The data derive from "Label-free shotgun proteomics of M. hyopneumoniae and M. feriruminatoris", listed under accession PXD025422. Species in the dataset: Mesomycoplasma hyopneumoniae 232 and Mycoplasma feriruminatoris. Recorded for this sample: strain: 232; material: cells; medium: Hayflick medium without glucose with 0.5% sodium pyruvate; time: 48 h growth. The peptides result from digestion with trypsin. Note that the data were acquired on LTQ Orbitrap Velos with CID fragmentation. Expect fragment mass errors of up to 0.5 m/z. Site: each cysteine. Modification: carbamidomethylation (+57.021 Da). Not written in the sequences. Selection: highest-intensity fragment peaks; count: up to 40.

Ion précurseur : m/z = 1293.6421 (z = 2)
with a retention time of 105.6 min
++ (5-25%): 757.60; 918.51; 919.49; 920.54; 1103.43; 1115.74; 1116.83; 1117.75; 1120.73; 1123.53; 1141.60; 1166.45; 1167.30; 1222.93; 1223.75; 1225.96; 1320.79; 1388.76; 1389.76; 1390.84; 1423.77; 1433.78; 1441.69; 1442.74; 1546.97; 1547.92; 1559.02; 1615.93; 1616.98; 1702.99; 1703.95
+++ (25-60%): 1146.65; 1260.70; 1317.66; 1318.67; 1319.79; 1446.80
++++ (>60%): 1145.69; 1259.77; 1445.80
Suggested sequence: EFSYLDESGIWNPQYQIELVR (high)
Modified residues: none
Molecular formula: C119H172N28O37
Mass error: +10.0 ppm
Backbone bonds with an ion: 8 of 20
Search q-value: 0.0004
Protein: Uncharacterized protein (mhp385, Q600R9)
Residues: 251-271
Organism: Mesomycoplasma hyopneumoniae
Stretches of unproven order: E1-E7, P13-Q14, Q16-R21
What each peak is:
1145.69: y9
1445.80: y11
1259.77: y10
1146.65: y9+i
1446.80: y11+i
1260.70: y10+i
1441.69: b12
1615.93: y13
920.54: y7
1141.60: b10
1702.99: y14
1616.98: y13+i
1442.74: b12+i
1123.53: b10-H2O
1703.95: y14+i
757.60: y6
1559.02: y12
1423.77: b12-H2O